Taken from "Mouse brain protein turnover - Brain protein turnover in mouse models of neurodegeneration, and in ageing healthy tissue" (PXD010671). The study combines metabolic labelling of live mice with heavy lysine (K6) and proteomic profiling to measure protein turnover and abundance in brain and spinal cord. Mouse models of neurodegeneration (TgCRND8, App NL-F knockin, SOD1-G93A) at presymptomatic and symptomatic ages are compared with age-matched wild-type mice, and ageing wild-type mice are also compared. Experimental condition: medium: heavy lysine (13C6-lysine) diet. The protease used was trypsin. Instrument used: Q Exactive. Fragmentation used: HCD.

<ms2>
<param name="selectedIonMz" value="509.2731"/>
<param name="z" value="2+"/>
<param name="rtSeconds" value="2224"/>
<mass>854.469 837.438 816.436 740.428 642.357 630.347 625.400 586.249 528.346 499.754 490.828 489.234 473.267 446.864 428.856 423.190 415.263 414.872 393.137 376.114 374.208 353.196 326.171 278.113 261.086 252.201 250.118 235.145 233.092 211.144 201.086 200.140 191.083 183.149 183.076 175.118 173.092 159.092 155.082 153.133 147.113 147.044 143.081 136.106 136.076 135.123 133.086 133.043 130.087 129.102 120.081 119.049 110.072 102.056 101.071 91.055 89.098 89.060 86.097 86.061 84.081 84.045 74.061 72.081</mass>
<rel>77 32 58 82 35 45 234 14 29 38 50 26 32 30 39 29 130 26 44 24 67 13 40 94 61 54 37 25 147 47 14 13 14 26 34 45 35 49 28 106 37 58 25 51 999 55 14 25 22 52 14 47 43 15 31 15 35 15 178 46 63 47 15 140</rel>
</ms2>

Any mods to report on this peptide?
The answer is yes: a heavy SILAC label on K8.

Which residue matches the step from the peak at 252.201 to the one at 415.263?
Delta = 163.062; match: tyrosine (Y) (residue mass 163.063).

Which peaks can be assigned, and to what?
153.133,y1 +K[Label:13C(6)]
252.201,y2 +V
415.263,y3 +Y
528.346,y4 +I
625.400,y5 +P
740.428,y6 +D
854.469,y7 +N
278.113,b2 +YN
393.137,b3 +D
135.123,y1-H2O
136.106,y1-NH3
837.438,y7-NH3
261.086,b2-NH3
376.114,b3-NH3
586.249,b5-NH3
250.118,a2
183.149,int. PI-CO
211.144,int. PI
326.171,int. DPI
374.208,int. PIY
489.234,int. DPIY
72.081,V immonium
86.097,L/I immonium
136.076,Y immonium

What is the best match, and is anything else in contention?
YNDPIYVK[Label:13C(6)] [0.99]

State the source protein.
AP-1 complex subunit beta-1 (Ap1b1, O35643), residues 328 to 335 (shared; other genes: 1).

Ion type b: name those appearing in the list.
b2 and b3.

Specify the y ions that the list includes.
y1, y2, y3, y4, y5, y6 and y7.

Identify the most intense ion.
m/z 136.076 is Y immonium: the immonium ion of tyrosine.